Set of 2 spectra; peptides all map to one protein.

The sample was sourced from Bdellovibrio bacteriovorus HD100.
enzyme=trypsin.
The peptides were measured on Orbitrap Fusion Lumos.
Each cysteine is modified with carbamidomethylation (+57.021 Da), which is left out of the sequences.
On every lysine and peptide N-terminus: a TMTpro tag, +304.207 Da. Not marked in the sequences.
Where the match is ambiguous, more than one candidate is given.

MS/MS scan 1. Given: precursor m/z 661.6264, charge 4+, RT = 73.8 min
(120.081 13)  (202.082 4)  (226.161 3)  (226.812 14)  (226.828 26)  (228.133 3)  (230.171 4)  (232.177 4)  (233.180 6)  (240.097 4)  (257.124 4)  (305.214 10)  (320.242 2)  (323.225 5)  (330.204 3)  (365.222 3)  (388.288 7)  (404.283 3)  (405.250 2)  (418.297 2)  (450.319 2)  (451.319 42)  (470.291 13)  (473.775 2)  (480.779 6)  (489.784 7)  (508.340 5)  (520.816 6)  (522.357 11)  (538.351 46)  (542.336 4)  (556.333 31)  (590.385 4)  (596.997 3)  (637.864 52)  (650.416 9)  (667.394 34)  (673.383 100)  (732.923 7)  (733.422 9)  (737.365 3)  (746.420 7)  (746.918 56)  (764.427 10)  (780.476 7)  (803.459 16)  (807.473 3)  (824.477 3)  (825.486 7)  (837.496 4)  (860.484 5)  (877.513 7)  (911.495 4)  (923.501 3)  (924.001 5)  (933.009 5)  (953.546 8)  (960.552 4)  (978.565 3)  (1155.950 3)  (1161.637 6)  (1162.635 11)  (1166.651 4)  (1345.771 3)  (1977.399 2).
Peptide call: KSDTAYAFLNSGLESK (confidence 99%)
Annotation: 451.319 y1; 226.161 y1^2; 538.351 y2; 667.394 y3; 780.476 y4; 837.496 y5; 470.291 b3^2; 520.816 b4^2; 556.333 b5^2; 637.864 b6^2; 1345.771 b7; 673.383 b7^2; 746.918 b8^2; 803.459 b9^2; 860.484 b10^2; 923.501 b12-18^2; 924.001 b12-17^2; 202.082 internal-NS; 228.133 internal-LN; 120.081 imm(F); 305.214 cleaved tag

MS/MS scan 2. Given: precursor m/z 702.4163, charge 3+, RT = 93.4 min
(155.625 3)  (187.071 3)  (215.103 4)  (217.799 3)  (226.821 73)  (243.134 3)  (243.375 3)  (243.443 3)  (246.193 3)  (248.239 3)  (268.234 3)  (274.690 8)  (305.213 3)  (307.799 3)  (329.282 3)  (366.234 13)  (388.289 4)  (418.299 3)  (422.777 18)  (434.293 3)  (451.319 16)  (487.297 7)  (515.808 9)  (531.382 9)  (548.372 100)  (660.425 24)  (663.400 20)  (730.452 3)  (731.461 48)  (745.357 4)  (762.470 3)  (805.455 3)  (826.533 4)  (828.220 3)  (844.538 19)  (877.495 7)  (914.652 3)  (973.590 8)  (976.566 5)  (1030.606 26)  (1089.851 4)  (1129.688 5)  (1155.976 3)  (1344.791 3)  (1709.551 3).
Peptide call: LLEALEGVVDVDPK (confidence 99%)
Annotation: 451.319 y1; 548.372 y2; 274.690 y2^2; 663.400 y3; 762.470 y4; 877.495 y5; 976.566 y6; 418.299 b1; 531.382 b2; 660.425 b3; 731.461 b4; 844.538 b5; 973.590 b6; 1030.606 b7; 1129.688 b8; 434.293 y1-17; 826.533 b5-18; 187.071 internal-EG; 215.103 internal-VD; 243.134 internal-LE; 305.213 cleaved tag

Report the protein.
Uncharacterized protein (Bd0075, Q6MRK3).

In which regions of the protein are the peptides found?
LLEALEGVVDVDPK (78-91), KSDTAYAFLNSGLESK (429-444).

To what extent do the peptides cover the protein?
Coverage 3% (30/981 residues).